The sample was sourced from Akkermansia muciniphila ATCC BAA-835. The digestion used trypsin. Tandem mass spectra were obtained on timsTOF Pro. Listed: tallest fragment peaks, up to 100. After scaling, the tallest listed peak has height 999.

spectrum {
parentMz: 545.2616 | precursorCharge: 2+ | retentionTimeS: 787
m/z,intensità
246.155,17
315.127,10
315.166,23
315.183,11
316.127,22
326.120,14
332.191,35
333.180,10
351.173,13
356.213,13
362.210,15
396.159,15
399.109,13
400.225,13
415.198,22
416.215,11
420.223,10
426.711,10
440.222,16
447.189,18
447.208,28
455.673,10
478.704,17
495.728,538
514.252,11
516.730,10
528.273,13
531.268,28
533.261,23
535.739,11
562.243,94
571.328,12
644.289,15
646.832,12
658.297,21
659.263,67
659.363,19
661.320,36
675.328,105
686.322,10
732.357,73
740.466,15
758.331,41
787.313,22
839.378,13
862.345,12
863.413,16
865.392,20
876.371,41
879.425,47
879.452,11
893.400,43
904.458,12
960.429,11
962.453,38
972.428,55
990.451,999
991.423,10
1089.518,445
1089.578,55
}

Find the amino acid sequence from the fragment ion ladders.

The neutral mass is 1088.509 Da for the 2+ precursor at m/z 545.2616.

The y-ion series, read from the C-terminus, with a start of 19.018 (water plus a proton):
y? 332.191: +313.173 = an unassigned stretch
y? 562.243: +230.052 = a mass that would fit D + D
y? 675.328: +113.085 = L/I
y? 893.400: +218.072 = a gap that fits A + M(+15.99), or M + S (order open)
y? 990.451: +97.051 = P
Step from the last y ion to MH+: 99.06 = V

b series, N-terminal end first, starting from the mass of a proton (1.007):
b? 415.198: +414.191 = an unassigned stretch
b? 528.273: +113.075 = L/I
b? 758.331: +230.058 = a mass that would fit D + D
Subtracting water and the last b ion from MH+: 313.17 = an unassigned stretch

These singly charged ions give only part of the sequence: VP[218.072]L[230.058][313.173]. I and L are not distinguished.

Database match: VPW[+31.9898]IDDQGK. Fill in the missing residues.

Gap 218.072 -> W[+31.9898] (218.069)
Gap 230.058 -> DD (230.054)
Gap 313.173 -> QGK (313.175)
Whole peptide: calculated 1088.514 Da, measured 1088.509.

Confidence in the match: probable
Ion assignments: {"y3-NH3": 315.166, "PW[+31.9898] internal": 316.127, "y3": 332.191, "b3": 415.198, "W[+31.9898]ID internal": 447.189, "y7++": 447.208, "y8++": 495.728, "b4": 528.273, "y5": 562.243, "y6-NH3": 658.297, "PW[+31.9898]IDD internal": 659.263, "y6": 675.328, "b6": 758.331, "y7-NH3": 876.371, "y7": 893.400, "y8-H2O": 972.428, "y8": 990.451, "p": 1089.518}